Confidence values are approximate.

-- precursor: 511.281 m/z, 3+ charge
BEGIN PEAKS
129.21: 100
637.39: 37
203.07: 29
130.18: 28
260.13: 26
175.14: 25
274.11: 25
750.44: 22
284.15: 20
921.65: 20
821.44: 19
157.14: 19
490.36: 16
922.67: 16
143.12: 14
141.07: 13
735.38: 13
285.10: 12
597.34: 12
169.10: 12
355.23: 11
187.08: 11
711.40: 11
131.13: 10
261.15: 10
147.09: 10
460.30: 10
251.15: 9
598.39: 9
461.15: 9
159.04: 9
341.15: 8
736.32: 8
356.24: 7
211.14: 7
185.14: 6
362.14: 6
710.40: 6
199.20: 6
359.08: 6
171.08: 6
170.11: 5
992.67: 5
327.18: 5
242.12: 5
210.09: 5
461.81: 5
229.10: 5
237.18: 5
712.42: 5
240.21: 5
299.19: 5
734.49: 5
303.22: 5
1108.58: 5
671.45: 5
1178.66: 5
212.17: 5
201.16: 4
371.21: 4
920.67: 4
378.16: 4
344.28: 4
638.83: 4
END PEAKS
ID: (ac)-SKPADAPIIHVWR
Match confidence: 99%
PTMs: acetylation on the N-terminus
Elemental formula: C71H110N20O18
Bonds covered: 6 of 12
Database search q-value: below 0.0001
From protein: Uncharacterized protein (AB1Y20_002256, A0AB34J8F7)
Position in protein: 2-14
Neutral mass: 1530.821 Da
Peaks accounted for: 129.21: b2²⁺, 157.14: y1-H2O, 159.04: immonium W, 175.14: y1, 240.21: b2-H2O, 299.19: y4²⁺, 327.18: a3, 344.28: y2-NH3, 355.23: b3 or b7²⁺, 460.30: y3, 597.34: y4, 637.39: y11²⁺, 710.40: y5, 920.67: y7

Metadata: Species of origin: Prymnesium parvum. Recorded for this sample: strain: 12B1; material: lyophilized cell pellet; extract: tryptic peptides (urea/SDS lysate). Digestion of the proteins employed trypsin. Spectra were acquired by HCD fragmentation; the instrument was Orbitrap Fusion. Fragment tolerance: 0.5 m/z.